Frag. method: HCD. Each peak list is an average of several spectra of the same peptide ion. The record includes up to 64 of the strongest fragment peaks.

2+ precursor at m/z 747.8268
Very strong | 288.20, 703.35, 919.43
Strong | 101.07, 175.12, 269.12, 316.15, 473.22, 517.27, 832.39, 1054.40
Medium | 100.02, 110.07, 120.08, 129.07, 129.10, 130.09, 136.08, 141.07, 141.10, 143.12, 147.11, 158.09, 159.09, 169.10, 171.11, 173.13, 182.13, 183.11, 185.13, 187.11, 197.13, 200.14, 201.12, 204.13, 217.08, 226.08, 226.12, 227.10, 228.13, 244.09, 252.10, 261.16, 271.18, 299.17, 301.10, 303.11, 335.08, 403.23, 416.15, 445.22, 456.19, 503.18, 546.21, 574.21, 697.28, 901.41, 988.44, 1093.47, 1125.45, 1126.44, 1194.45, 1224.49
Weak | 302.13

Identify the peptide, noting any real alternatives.
ACQVACSEWNDIR (prob. 99%)

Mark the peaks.
101.07 = imm(Q), 143.12 = internal VA-CO, 158.09 = y_1-NH3+, 159.09 = imm(W), 171.11 = internal VA, 175.12 = y_1+, 200.14 = internal QV-CO, 217.08 = internal SE, 228.13 = internal QV, 271.18 = y_2-NH3+, 288.20 = y_2+, 299.17 = internal QVA, 303.11 = b_3+, 403.23 = y_3+, 416.15 = internal WND, 445.22 = a_5+, 456.19 = b_5-NH3+, 473.22 = b_5+, 517.27 = y_4+, 703.35 = y_5+, 832.39 = y_6+, 901.41 = y_7-H2O+, 919.43 = y_7+, 1093.47 = y_9+

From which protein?
Formate dehydrogenase, nitrate-inducible, iron-sulfur subunit (fdnH, P0AAJ3), residues 44 to 56 (other genes whose proteins hold it: 1).

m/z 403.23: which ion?
The annotation at m/z 403.23 is y_3+, which stands for the last 3 residues (DIR), charge 1+.

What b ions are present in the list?
b3 and b5.